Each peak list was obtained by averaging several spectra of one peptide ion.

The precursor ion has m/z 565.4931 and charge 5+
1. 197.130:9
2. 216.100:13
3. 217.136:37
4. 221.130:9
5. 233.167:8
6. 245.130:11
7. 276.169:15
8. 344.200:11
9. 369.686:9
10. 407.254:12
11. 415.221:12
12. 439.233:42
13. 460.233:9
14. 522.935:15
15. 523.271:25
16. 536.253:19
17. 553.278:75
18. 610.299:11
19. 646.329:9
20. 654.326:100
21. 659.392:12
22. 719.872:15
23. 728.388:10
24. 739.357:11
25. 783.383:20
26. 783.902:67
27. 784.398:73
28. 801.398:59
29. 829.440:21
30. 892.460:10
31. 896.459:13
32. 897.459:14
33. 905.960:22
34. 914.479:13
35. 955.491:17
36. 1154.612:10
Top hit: LRHYTGTPVEHFQPFVLFTNYTR
Confidence: 0.99
Elemental formula: C133H191N35O34 | Theoretical neutral mass: 2822.4293 Da | Backbone bonds with an ion: 14 of 22
Matched peaks: internal PV at 197.13, internal TN at 216.10, internal PF-CO at 217.14, internal PF at 245.13, y2 at 276.17, internal PFV at 344.20, b3 at 407.25, b7++ at 415.22, y3 at 439.23, b13+++ at 522.94, b13+++ iso1 at 523.27, y4-NH3 at 536.25, y4 at 553.28, internal PVEHF at 610.30, b11++ at 646.33, y5 at 654.33, b12++ at 719.87, b6 at 728.39, y6-H2O at 783.38, b13++ at 783.90, b13++ iso1 at 784.40, y6 at 801.40, b7 at 829.44, y7-H2O at 896.46, y7-NH3 at 897.46, b15++ at 905.96, y7 at 914.48, b16++ at 955.49, b10 at 1154.61

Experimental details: Sample from Escherichia coli. Fragmentation type: HCD.